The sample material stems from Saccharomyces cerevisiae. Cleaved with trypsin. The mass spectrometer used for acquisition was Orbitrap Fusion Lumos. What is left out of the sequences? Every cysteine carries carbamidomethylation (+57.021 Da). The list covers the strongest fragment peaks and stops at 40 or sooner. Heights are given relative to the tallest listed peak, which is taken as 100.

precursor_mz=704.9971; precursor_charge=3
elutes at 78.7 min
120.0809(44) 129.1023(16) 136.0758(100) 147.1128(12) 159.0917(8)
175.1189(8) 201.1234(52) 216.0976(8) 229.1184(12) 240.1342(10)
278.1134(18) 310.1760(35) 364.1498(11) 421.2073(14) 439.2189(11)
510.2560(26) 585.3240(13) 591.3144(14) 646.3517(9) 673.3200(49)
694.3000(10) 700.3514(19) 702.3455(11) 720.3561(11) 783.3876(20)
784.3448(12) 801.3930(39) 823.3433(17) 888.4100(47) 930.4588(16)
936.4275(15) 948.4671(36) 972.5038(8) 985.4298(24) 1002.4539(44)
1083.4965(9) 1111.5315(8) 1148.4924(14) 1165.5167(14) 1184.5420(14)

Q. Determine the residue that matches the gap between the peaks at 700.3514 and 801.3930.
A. For a gap of 101.0416, the match is threonine (T), with residue mass 101.0477.

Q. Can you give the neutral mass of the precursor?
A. It comes to 2111.969 Da, via (m/z − 1.00728) × 3.

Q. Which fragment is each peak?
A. y1 at 147.1128; y2 at 310.1760; y3 at 439.2189; y4 at 510.2560; y5 at 673.3200; y7 at 888.4100; y8 at 1002.4539; y9 at 1165.5167; b2 at 229.1184; b5 at 585.3240; b6 at 700.3514; b7 at 801.3930; b8 at 948.4671; b9 at 1111.5315; y1-18 at 129.1023; y3-18 at 421.2073; y6-17 at 784.3448; y8-17 at 985.4298; y9-17 at 1148.4924; b7-18 at 783.3876; b8-18 at 930.4588; a2 at 201.1234; int. SQ at 216.0976; int. YN at 278.1134; int. DTF at 364.1498; immonium F at 120.0809; immonium Y at 136.0758

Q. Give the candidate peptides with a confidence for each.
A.
  DIEKVDTFYNSQYAEYK, probability 99%

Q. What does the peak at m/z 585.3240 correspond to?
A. The ion at m/z 585.3240 is b5, corresponding to the first 5 residues (DIEKV), charge 1+.

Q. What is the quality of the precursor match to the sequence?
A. The expected m/z is 704.9969, making the error +0.3 ppm.

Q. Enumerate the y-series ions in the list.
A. y1, y2, y3, y4, y5, y7, y8 and y9.

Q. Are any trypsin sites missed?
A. Uncut after K4; total 1.